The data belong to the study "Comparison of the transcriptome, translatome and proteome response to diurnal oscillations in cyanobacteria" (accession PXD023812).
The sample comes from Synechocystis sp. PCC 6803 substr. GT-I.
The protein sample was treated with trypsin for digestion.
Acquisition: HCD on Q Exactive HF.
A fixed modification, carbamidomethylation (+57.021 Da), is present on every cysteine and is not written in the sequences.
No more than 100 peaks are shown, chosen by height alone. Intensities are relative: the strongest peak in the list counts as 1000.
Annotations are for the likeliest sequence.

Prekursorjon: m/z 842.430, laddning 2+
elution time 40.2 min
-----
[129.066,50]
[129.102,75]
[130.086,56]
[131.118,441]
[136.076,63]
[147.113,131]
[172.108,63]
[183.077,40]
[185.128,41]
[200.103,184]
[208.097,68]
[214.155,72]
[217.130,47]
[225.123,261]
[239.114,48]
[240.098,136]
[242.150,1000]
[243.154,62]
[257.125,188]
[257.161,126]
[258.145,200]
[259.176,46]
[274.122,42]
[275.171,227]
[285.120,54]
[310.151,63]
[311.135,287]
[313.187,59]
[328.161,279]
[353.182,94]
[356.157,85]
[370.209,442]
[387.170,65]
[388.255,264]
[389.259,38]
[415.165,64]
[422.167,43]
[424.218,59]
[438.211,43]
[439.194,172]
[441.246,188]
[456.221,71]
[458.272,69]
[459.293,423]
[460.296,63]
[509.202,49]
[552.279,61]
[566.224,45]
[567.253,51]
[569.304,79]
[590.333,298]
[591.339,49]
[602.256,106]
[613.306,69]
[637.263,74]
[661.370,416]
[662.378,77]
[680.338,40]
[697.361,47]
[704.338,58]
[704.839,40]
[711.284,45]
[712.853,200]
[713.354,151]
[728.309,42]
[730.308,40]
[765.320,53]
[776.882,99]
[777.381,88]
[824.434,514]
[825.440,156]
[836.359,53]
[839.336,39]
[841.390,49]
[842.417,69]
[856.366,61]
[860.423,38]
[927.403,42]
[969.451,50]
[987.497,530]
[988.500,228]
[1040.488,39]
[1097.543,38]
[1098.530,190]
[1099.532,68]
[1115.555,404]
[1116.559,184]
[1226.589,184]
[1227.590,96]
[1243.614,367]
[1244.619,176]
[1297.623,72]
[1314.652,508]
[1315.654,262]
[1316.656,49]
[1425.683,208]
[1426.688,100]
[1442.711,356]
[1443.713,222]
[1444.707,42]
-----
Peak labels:
ion	m/z
y1	147.11
y2	275.17
y3	388.26
y4	459.29
y5	590.33
y6	661.37
y7	824.43
y8	987.50
y9	1115.56
y10	1243.61
y11	1314.65
y12	1442.71
b2	242.15
b3	370.21
b4	441.25
b5	569.30
b6	697.36
b7	860.42
y1-18	129.10
y1-17	130.09
y2-18	257.16
y2-17	258.15
y9-17	1098.53
y10-17	1226.59
y11-17	1297.62
y12-17	1425.68
b2-17	225.12
b3-17	353.18
b4-17	424.22
b5-17	552.28
b6-17	680.34
a2	214.16
int QA-28	172.11
int AL	185.13
int QA	200.10
int QQ	257.13
int AMA	274.12
int ALQ	313.19
int QQA	328.16
int QQAQ	456.22
imm(Y)	136.08
b2 iso1	243.15
y3 iso1	389.26
y4 iso1	460.30
y5 iso1	591.34
y6 iso1	662.38
y7 iso1	825.44
y8 iso1	988.50
y9-17 iso1	1099.53
y9 iso1	1116.56
y10-17 iso1	1227.59
y10 iso1	1244.62
y11 iso1	1315.65
y11 iso2	1316.66
y12-17 iso1	1426.69
y12 iso1	1443.71
y12 iso2	1444.71
Best hit: LQQAQQYYAMALQK 99%
Modifications: none
Elemental formula: C75H118N20O22S
Intensity explained: 76%
Bond coverage: 12 of 13
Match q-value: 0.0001
Protein match: Sll0314 protein (sll0314, Q55648)
Measured neutral mass: 1682.845 Da
Residues the ladder does not order: L1-Q2